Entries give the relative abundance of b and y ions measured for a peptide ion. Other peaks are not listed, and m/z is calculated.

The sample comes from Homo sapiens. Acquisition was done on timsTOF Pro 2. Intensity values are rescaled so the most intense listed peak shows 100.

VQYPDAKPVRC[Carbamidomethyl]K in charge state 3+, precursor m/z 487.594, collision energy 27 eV
228.134  44 b2+
307.143  18 y2+
391.198  6 b3+
429.753  39 y7++
487.266  43 y8++
488.250  16 b4+
535.792  30 y9++
562.313  31 y4+
603.277  31 b5+
617.324  58 y10++
659.366  100 y5+
674.314  25 b6+
681.353  25 y11++
787.461  17 y6+
858.498  24 y7+
973.525  30 y8+
1070.578  6 y9+
1233.641  25 y10+

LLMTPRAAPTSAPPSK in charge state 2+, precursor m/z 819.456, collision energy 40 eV
428.250  52 y4+
499.287  70 y5+
784.420  100 y8+
1052.592  61 b10+
1179.648  86 y12+
1210.661  37 b12+

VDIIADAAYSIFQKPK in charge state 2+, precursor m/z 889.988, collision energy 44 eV
328.187  88 b3+
372.261  68 y3+
441.271  41 b4+
500.319  77 y4+
627.335  7 b6+
647.388  38 y5+
698.372  100 b7+
760.472  42 y6+
769.409  60 b8+
847.504  25 y7+
932.472  26 b9+
1010.567  74 y8+
1019.504  69 b10+
1081.604  50 y9+
1132.589  39 b11+
1152.641  47 y10+
1267.668  51 y11+
1279.657  42 b12+
1338.705  49 y12+
1564.873  44 y14+
1632.863  6 b15+

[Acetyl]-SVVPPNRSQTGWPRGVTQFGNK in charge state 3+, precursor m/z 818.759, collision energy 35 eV
229.118  44 b2+
328.187  100 b3+
593.304  37 y5+
850.442  40 y8+
1007.527  7 b9+
1064.046  60 y19++
1069.051  82 b19++
1097.561  69 b20++
1113.580  67 y20++
1154.583  79 b21++
1165.596  56 b11+

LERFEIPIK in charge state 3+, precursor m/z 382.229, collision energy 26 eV
243.134  43 b2+
260.197  48 y2+
357.250  54 y3+
399.235  32 b3+
470.334  8 y4+
516.298  51 y8++
546.303  52 b4+
675.346  100 b5+
788.430  37 b6+
885.483  35 b7+

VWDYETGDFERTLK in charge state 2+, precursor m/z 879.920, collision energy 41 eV
286.155  20 b2+
361.245  69 y3+
401.182  76 b3+
564.245  58 b4+
646.388  56 y5+
693.288  100 b5+
793.457  37 y6+
794.336  74 b6+
908.484  51 y7+
965.505  47 y8+
1066.553  40 y9+
1195.595  50 y10+
1242.495  36 b10+
1358.659  41 y11+
1473.686  41 y12+
1612.728  20 b13+

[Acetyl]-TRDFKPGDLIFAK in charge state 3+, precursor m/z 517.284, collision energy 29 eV
300.167  30 b2+
365.218  46 y3+
394.208  62 b6++
415.194  58 b3+
430.747  100 y8++
478.302  23 y4+
480.233  46 b8++
536.775  51 b9++
562.262  40 b4+
591.386  50 y5+
593.317  52 b10++
690.357  51 b5+
706.413  64 y6+
763.435  41 y7+
860.488  37 y8+
988.583  39 y9+
1072.542  29 b9+

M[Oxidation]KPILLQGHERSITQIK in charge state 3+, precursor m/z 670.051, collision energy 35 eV
260.197  33 y2+
276.138  57 b2+
388.255  18 y3+
489.303  58 y4+
582.316  51 b10++
584.825  40 y10++
602.387  27 y5+
648.855  40 y11++
660.366  33 b11++
689.419  9 y6+
705.397  61 y12++
760.424  40 b13++
761.939  62 y13++
818.481  56 y14++
840.501  31 b7+
867.007  100 y15++
874.977  76 b15++
931.055  28 y16++
931.519  25 b16++
974.563  28 y8+
1168.643  50 y10+
1409.786  18 y12+

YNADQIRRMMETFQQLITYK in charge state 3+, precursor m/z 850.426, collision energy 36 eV
411.224  61 y3+
524.308  97 y4+
893.509  65 y7+
956.943  93 b15++
1043.550  75 y16++
1070.027  89 b17++
1120.551  65 b18++
1202.083  100 b19++